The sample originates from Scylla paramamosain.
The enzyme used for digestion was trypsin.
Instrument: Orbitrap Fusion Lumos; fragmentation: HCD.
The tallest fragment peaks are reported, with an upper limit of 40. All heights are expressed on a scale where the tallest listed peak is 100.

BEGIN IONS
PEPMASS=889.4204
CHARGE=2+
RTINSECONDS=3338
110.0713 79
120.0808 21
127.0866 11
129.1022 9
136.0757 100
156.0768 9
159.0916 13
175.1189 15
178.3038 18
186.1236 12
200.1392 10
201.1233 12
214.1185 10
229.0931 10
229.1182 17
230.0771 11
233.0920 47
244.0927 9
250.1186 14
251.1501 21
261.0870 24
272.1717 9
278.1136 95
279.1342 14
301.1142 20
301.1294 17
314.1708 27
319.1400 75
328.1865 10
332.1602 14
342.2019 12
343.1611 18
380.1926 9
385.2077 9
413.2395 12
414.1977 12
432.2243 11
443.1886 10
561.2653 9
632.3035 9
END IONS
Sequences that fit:
1. YNVENINDALAEIHY, 80%
Precursor neutral mass: 1776.826 Da
Ion assignments: {"319.1400": "y2", "432.2243": "y3", "561.2653": "y4", "632.3035": "y5", "278.1136": "b2", "301.1294": "y2-18", "261.0870": "b2-17", "250.1186": "a2", "186.1236": "int NV-28", "201.1233": "int VE-28", "214.1185": "int NV", "229.1182": "int VE", "230.0771": "int ND", "244.0927": "int EN", "251.1501": "int IH", "301.1142": "int NDA", "314.1708": "int LAE", "343.1611": "int NVE", "380.1926": "int EIH", "385.2077": "int ALAE", "414.1977": "int INDA", "110.0713": "immonium H", "136.0757": "immonium Y"}